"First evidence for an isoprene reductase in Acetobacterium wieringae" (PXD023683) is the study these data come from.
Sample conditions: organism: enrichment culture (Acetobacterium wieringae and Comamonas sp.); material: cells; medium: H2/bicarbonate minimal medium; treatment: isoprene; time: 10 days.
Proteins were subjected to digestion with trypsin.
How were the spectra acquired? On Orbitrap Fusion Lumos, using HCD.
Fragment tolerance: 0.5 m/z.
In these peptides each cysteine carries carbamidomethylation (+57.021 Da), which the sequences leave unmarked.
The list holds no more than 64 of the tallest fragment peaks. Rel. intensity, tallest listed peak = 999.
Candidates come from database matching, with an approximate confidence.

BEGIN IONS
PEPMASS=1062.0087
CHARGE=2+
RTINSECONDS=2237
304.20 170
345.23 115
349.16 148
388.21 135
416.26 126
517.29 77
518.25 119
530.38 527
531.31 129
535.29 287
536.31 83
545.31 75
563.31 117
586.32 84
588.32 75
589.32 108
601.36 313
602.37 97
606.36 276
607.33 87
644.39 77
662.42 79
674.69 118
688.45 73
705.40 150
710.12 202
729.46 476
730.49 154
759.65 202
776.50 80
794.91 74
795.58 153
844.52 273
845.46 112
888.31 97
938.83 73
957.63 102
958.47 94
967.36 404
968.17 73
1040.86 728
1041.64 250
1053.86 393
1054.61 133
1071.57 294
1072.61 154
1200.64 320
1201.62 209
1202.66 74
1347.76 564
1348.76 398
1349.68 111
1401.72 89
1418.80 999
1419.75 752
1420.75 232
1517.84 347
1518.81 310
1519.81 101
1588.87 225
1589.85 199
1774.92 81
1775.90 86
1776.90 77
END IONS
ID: (carb)-FGTGEAVAFENIDKAPEER
Conf.: fair
Other contenders: nothing close
Peak assignments: 1418.80 y12, 1419.75 y12+i, 1347.76 y11, 530.38 y4, 729.46 y6, 967.36 y18(2+), 1348.76 y11+i, 1517.84 y13, 1200.64 y10, 601.36 y5, 1518.81 y13+i, 1071.57 y9, 535.29 b5, 606.36 b6, 844.52 y7, 1588.87 y14, 1201.62 y10+i, 710.12 y12(2+), 759.65 y13(2+), 1589.85 y14+i, 304.20 y2, 1072.61 y9+i, 730.49 y6+i, 705.40 b7, 349.16 b3, 388.21 b4-H2O, 1054.61 y9-NH3, 531.31 y4+i, 416.26 y3-NH3, 518.25 b5-NH3, 674.69 y11(2+), 845.46 y7+i, 589.32 b6-NH3, 957.63 y8, 602.37 y5+i, 888.31 y16(2+), 1401.72 y12-NH3, 607.33 b6+i, 1775.90 y16+i, 536.31 b5+i, 1774.92 y16, 776.50 b8, 517.29 b5-H2O, 588.32 b6-H2O, 794.91 y14(2+), 938.83 y17(2+), 688.45 b7-NH3